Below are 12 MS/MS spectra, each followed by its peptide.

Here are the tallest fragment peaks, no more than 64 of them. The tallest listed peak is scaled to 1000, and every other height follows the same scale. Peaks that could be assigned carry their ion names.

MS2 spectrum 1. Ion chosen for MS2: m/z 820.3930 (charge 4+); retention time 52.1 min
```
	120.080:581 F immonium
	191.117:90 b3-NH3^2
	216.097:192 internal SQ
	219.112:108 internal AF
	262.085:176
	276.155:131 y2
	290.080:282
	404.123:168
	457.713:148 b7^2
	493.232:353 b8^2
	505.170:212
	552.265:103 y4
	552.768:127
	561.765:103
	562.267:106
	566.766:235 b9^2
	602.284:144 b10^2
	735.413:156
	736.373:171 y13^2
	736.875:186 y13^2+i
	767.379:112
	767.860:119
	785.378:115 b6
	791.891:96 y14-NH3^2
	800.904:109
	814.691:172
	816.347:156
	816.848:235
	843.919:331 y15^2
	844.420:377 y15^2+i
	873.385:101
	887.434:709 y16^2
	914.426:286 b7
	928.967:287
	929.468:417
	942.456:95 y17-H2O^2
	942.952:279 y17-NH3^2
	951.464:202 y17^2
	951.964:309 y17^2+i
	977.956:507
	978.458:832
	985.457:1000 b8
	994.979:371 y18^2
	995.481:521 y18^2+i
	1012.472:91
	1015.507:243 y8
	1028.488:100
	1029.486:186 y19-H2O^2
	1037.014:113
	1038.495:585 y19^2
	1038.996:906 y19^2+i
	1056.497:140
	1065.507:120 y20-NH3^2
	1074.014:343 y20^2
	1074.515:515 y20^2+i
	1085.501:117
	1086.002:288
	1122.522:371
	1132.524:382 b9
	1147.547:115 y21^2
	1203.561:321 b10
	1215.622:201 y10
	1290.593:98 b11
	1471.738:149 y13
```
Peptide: LQREEEEAFASSQSSQGAQSLTFSKFEEK
Certainty: 99%
Runners-up: none found

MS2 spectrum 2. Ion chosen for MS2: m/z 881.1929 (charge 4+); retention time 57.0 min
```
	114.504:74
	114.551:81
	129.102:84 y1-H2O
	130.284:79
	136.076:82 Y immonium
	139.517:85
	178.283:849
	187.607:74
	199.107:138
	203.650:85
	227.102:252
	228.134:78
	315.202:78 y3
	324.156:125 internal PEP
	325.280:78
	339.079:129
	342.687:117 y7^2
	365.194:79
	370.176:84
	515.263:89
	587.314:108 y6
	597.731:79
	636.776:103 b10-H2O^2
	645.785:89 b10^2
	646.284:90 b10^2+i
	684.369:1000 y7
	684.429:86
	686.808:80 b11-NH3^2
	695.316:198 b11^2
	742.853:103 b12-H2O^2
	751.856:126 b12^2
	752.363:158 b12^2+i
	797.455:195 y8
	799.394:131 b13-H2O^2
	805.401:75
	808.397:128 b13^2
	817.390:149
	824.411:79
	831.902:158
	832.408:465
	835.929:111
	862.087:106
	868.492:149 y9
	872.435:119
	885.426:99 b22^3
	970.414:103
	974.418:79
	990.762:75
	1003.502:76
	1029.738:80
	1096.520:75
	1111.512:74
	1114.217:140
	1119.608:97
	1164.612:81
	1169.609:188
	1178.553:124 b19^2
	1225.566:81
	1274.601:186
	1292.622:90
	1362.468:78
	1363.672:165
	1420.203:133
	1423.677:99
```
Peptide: EC[+57.0215]YQSHRDTIVLLC[+57.0215]KPEPELNAAIPSANPAK
Certainty: 90%
Runners-up: none found

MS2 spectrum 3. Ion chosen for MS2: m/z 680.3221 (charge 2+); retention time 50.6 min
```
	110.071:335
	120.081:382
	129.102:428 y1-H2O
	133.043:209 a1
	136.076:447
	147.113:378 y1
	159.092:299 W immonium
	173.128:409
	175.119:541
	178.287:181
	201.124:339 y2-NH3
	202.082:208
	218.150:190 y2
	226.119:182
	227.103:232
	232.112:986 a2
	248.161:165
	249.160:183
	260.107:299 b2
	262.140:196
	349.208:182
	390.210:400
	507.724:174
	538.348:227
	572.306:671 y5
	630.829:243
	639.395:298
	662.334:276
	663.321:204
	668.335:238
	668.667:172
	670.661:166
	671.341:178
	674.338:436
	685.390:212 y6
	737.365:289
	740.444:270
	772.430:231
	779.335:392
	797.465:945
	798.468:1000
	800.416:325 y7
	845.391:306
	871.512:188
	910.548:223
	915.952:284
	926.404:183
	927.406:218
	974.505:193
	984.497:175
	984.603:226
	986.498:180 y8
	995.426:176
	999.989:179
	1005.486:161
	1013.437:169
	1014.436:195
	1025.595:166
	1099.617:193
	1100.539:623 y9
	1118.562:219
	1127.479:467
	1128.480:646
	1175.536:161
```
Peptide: C[+57.0215]VNWDLPQEAK
Certainty: 99%
Runners-up: none found

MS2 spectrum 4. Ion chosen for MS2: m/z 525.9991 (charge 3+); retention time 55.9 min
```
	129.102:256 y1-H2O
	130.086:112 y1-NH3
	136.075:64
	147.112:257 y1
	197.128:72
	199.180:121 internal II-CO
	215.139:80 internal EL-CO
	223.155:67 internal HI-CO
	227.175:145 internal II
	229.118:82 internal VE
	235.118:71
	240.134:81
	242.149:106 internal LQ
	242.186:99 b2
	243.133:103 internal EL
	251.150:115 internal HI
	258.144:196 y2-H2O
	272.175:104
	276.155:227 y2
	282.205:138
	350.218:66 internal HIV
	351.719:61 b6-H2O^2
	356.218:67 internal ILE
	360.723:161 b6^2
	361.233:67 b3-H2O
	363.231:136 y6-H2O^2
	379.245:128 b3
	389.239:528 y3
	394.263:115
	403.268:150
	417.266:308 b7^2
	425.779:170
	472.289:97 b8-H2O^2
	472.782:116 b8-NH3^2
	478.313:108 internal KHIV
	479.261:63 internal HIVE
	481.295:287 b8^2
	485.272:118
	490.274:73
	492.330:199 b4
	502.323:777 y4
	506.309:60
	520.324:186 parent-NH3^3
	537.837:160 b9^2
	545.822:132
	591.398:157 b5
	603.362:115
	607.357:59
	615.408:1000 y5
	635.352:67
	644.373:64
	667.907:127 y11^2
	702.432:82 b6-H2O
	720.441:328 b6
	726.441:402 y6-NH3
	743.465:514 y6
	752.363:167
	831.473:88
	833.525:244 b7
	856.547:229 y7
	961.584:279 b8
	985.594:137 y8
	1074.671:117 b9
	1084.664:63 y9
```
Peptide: LKHIVELQIILEK
Certainty: 99%
Runners-up: none found

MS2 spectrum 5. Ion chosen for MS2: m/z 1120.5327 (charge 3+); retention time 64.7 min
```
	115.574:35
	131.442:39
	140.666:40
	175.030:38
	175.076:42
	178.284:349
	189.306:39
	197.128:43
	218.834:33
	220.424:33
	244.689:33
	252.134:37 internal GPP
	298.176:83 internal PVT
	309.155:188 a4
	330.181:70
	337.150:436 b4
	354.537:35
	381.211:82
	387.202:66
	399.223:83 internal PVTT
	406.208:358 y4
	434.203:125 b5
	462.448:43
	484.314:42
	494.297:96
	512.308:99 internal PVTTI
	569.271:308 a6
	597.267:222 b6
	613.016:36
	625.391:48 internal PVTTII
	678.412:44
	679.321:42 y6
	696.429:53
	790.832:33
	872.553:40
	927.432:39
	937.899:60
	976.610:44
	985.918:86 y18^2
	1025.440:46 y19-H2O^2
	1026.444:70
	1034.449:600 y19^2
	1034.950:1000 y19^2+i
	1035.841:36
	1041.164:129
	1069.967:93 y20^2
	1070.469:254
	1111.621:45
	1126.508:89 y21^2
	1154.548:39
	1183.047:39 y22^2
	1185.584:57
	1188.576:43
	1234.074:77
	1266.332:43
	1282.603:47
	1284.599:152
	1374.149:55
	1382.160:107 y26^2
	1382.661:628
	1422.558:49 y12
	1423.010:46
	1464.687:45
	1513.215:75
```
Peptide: [-17.0265]-QAGPPYPVTTIIAPPGHTGVAC[+57.0215]SC[+57.0215]HQC[+57.0215]LSGSR
Certainty: 90%
Runners-up: none found

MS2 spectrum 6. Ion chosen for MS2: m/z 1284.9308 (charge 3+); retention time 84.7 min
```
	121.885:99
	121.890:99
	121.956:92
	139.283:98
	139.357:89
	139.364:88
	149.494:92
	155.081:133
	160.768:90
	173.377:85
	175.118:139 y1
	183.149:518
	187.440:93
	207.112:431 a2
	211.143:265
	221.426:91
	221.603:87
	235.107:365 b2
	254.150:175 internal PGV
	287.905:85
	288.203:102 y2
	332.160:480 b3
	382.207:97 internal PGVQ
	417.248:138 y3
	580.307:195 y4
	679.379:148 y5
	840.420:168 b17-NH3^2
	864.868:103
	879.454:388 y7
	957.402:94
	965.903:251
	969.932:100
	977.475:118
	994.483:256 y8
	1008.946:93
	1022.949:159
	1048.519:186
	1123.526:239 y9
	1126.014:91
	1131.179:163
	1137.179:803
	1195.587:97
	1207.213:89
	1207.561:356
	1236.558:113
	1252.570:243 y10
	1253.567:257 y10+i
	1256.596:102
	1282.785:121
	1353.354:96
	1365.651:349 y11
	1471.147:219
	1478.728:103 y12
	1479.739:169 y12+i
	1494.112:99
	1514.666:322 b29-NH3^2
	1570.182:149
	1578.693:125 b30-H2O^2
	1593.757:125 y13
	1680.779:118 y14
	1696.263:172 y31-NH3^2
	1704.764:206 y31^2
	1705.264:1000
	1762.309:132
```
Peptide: SFPLPGVQSSGQVHAFGNC[+57.0215]SDSDILEEDAEVYELR
Certainty: 90%
Runners-up: none found

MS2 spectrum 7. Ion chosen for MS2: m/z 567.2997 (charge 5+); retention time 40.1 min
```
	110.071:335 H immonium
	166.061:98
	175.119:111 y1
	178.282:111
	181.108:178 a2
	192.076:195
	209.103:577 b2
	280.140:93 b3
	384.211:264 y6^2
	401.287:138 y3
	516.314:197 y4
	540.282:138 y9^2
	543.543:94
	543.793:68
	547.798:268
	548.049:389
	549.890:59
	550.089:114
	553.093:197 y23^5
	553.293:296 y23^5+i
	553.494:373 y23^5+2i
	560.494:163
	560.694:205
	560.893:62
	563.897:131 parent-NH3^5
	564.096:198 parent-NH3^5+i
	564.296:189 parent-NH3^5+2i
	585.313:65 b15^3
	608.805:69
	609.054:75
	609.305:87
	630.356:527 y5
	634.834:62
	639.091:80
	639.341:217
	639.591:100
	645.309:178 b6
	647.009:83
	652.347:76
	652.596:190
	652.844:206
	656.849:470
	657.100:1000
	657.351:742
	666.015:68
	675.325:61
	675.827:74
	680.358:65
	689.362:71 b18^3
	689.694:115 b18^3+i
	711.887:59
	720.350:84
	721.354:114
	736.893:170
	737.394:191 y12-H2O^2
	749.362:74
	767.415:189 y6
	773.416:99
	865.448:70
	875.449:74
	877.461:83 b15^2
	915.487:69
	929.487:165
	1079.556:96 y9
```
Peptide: AHAHLDTGRREPWLLPSQHNDIIR
Certainty: 90%
Runners-up: none found

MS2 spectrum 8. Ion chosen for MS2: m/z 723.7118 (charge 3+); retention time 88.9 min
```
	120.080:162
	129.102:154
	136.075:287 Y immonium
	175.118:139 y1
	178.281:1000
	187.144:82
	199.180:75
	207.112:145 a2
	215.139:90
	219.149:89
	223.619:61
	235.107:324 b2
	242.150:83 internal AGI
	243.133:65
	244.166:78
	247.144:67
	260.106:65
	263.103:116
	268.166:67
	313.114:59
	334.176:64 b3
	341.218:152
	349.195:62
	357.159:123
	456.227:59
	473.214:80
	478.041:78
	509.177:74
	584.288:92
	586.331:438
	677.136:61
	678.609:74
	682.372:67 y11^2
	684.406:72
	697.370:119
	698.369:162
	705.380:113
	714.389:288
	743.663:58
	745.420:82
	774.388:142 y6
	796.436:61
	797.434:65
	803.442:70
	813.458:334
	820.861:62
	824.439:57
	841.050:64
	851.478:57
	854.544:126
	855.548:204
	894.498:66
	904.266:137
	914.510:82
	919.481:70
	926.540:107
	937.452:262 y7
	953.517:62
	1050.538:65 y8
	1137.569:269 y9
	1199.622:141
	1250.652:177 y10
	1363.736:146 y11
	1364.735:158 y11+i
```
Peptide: YAVC[+57.0215]AAGILLSIYAYHVER
Certainty: 99%
Runners-up: none found

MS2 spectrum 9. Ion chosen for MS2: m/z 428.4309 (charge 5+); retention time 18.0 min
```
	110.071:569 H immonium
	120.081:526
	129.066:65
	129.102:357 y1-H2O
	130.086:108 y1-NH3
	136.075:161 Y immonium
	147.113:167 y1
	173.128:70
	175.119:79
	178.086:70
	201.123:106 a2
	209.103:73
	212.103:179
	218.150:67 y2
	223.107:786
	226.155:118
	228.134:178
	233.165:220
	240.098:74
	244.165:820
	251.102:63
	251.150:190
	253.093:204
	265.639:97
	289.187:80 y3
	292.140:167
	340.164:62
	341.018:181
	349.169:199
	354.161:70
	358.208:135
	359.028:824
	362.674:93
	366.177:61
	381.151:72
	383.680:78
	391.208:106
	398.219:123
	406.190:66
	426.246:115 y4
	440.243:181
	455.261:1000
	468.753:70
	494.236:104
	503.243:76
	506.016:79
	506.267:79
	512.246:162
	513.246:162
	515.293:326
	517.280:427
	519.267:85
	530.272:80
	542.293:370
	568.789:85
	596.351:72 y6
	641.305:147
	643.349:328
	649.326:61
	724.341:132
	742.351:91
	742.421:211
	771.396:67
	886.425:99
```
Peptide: VEQIKEYHHLHQAVHAAK
Certainty: 90%
Runners-up: none found

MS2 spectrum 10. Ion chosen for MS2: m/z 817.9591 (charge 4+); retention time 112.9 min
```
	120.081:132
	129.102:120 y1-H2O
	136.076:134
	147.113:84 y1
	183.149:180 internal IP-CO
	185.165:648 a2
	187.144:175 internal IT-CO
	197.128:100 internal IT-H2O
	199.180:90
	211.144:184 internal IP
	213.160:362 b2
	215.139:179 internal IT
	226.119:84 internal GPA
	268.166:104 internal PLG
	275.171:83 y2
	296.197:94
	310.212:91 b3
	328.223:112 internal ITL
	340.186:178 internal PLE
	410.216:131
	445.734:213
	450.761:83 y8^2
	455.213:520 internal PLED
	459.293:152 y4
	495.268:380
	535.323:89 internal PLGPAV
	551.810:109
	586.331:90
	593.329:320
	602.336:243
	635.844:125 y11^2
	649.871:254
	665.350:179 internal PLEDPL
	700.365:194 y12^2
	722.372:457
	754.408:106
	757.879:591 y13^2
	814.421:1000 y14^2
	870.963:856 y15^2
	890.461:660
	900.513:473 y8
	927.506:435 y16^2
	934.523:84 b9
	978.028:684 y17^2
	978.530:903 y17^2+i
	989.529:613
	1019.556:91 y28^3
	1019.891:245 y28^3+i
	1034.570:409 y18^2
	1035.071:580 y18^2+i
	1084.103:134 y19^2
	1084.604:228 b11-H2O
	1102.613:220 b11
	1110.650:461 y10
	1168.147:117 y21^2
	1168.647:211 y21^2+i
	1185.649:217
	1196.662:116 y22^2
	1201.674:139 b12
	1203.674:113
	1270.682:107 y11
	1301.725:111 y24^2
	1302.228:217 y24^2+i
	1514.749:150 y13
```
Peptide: VIPLEDPLGPAVITLLLDEC[+57.0215]PLPTKDALQK
Certainty: 99%
Runners-up: none found

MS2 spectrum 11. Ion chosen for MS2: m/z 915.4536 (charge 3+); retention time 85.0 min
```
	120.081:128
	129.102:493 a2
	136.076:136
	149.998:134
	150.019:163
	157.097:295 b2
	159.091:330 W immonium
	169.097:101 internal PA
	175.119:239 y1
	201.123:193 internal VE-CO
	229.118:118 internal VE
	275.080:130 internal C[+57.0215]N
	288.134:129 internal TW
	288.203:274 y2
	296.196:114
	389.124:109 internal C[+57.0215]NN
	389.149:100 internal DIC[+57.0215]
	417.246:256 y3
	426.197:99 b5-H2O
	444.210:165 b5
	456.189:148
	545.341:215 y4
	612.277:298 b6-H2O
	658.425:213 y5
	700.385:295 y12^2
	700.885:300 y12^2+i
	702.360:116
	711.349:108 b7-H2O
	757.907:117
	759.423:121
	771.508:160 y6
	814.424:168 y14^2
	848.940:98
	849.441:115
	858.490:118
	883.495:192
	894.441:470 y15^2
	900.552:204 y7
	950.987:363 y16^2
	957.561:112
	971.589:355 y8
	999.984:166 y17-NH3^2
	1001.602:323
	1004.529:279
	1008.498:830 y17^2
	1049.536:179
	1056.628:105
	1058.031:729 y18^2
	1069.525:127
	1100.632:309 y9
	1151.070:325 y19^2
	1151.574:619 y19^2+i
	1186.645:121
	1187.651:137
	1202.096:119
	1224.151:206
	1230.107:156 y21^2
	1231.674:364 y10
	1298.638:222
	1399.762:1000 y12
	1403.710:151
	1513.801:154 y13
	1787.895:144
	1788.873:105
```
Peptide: GVEGTWVDIC[+57.0215]NNPAMEAEILKEIR
Certainty: 99%
Runners-up: none found

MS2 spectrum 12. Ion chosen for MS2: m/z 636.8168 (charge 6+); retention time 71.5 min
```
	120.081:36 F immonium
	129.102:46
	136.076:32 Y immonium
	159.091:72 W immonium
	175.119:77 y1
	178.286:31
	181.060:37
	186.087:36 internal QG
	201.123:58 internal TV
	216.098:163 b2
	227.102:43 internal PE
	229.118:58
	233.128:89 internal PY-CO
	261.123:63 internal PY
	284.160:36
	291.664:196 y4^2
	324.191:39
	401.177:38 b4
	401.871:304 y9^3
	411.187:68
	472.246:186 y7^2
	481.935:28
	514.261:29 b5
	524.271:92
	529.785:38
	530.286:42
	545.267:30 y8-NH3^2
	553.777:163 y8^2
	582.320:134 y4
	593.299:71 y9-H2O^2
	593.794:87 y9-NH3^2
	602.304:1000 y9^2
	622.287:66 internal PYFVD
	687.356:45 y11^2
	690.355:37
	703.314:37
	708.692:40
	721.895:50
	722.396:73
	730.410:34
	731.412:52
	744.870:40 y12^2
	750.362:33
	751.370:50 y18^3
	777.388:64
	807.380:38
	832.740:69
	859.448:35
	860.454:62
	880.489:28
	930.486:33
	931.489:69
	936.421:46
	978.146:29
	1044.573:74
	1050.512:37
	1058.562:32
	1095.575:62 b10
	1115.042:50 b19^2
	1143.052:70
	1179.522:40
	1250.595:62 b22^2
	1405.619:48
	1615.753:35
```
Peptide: SQGQLNEKPLPEGWEMRFTVDGIPYFVDHNRR
Certainty: 90%
Runners-up: none found

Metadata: Derived from Homo sapiens. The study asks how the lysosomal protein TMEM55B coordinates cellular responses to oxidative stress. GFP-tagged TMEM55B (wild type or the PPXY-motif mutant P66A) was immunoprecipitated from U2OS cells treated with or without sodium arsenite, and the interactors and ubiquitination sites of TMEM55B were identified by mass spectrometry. Conditions of this sample: strain: U2OS; material: cells; genotype: overexpression of TMEM55B-GFP; extract: GFP immunoprecipitation, gel bands. The digesting enzyme was trypsin. The measurements used Orbitrap Fusion Lumos as the mass spectrometer and HCD for fragmentation.